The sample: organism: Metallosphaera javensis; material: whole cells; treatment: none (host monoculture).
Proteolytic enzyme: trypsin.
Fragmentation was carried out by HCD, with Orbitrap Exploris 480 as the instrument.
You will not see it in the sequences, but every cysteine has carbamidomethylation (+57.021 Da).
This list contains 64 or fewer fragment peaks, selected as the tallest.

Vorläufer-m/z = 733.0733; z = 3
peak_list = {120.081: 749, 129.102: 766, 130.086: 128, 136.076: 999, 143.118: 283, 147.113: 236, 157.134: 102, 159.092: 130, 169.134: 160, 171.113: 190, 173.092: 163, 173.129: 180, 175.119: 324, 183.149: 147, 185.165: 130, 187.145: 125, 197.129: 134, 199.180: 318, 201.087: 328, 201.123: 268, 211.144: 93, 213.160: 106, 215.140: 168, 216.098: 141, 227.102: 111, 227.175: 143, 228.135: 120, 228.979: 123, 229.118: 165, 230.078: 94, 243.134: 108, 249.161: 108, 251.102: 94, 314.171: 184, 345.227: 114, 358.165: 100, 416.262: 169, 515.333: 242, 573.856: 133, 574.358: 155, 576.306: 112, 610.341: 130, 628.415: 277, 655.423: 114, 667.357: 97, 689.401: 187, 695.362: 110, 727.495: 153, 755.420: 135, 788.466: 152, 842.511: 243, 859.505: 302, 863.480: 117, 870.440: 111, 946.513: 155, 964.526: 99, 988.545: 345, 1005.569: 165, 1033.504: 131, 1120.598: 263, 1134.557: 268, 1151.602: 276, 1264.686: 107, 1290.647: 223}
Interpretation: LLM[Oxidation]HVGPVTIDYDVLVAGLR - confident
Error: +0.2 ppm
Cleavages seen: 14 of 19
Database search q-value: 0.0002
Observed mass: 2196.198 Da
Order taken from the database: M3-V5, P7-V8, G18-L19
Annotation:
mz,ion
136.076,imm. Y
988.545,y(9)-NH3
175.119,y(1)
199.180,a(2)
628.415,y(6)
1120.598,y(10)
842.511,y(8)
515.333,y(5)
416.262,y(4)
1005.569,y(9)
946.513,b(9)-H2O
727.495,y(7)
227.175,b(2)
610.341,b(5)
228.135,internal VAG
863.480,b(8)
345.227,y(3)
964.526,b(9)
667.357,b(6)